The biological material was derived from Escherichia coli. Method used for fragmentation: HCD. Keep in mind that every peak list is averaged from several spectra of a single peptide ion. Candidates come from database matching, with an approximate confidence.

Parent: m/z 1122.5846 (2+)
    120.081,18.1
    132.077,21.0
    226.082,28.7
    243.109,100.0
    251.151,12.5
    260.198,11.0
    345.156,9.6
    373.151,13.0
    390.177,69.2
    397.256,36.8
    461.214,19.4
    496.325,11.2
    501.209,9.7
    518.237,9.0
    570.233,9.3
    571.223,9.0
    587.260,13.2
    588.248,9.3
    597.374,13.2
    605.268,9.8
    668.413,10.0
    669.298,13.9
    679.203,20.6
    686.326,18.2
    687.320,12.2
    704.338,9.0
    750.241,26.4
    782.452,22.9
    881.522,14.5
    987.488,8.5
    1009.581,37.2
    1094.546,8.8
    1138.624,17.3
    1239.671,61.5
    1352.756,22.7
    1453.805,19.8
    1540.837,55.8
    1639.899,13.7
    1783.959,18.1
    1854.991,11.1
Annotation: 120.081 [immonium F] | 226.082 [b2-NH3] | 243.109 [b2] | 251.151 [int HI] | 260.198 [y2] | 373.151 [b3-NH3] | 390.177 [b3] | 397.256 [y3] | 461.214 [b4] | 496.325 [y4] | 501.209 [b5-NH3] | 518.237 [b5] | 587.260 [b6-H2O] | 588.248 [b6-NH3] | 597.374 [y5] | 605.268 [b6] | 668.413 [y6] | 686.326 [b7-H2O] | 687.320 [b7-H2O 13C] | 704.338 [b7] | 782.452 [y7] | 881.522 [y8] | 987.488 [b10-H2O] | 1009.581 [y10] | 1138.624 [y11] | 1239.671 [y12] | 1352.756 [y13] | 1453.805 [y14] | 1540.837 [y15] | 1639.899 [y16] | 1783.959 [y18] | 1854.991 [y19]
Candidate: NQFAGSVSTITEGAVNATVHIK
Confidence: 99%
Other contenders: none
Chemical formula: C97H158N28O33 | Theoretical neutral mass: 2243.1546 Da